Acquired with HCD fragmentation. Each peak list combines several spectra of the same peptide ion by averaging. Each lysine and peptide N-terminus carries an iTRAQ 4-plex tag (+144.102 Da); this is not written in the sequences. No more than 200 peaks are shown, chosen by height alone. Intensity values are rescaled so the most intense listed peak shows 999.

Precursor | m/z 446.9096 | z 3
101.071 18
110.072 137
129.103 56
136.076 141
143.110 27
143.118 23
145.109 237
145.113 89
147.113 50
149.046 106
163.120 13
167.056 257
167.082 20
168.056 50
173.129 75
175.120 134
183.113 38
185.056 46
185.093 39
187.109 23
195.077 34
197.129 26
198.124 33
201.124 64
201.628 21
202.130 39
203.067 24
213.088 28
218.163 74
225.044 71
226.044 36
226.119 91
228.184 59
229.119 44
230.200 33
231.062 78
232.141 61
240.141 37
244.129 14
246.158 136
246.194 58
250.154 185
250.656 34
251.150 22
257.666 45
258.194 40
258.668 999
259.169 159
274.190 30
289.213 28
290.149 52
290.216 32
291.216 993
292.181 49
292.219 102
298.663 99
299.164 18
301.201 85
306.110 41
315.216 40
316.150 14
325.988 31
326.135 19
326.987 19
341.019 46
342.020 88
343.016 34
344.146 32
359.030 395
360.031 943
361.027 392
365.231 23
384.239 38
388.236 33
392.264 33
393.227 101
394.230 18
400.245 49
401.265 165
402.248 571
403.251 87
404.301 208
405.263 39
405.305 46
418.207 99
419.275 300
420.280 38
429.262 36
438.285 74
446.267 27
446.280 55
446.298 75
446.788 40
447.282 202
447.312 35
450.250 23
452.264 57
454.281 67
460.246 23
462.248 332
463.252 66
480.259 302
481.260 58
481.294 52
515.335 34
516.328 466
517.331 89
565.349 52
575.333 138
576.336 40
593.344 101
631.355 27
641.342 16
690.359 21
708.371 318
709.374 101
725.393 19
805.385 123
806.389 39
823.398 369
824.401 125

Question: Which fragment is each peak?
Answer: 291.216: y(1), 419.275: y(2), 516.328: y(3), 258.668: y(3)++, 631.355: y(4), 246.158: b(1), 393.227: b(2), 480.259: b(3), 593.344: b(4), 708.371: b(5), 823.398: b(6), 274.190: y(1)-NH3, 401.265: y(2)-H2O, 402.248: y(2)-NH3, 250.154: y(3)-NH3++, 462.248: b(3)-H2O, 575.333: b(4)-H2O, 690.359: b(5)-H2O, 805.385: b(6)-H2O, 218.163: a(1), 365.231: a(2), 452.264: a(3), 565.349: a(4), 173.129: int. SL-CO, 183.113: int. SL-H2O, 185.093: int. DP-CO, 198.124: int. PQ-CO, 201.124: int. SL, 203.067: int. DD-CO, 213.088: int. DP, 226.119: int. PQ, 229.119: int. LD, 231.062: int. DD, 316.150: int. SLD, 344.146: int. LDD, 101.071: imm(Q), 145.109: whole tag, 250.656: y(3)-NH3++ iso1, 259.169: y(3)++ iso1, 292.219: y(1) iso1, 394.230: b(2) iso1, 403.251: y(2)-NH3 iso1, 420.280: y(2) iso1, 463.252: b(3)-H2O iso1, 481.260: b(3) iso1, 517.331: y(3) iso1, 576.336: b(4)-H2O iso1, 709.374: b(5) iso1, 806.389: b(6)-H2O iso1, 824.401: b(6) iso1

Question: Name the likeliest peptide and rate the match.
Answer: TFSLDDPQK - 0.99

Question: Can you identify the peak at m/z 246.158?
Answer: m/z 246.158 is labelled b(1), which refers to the first residue (T), charge 1+.

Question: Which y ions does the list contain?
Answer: y1, y2, y3 and y4.

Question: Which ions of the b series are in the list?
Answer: b1, b2, b3, b4, b5 and b6.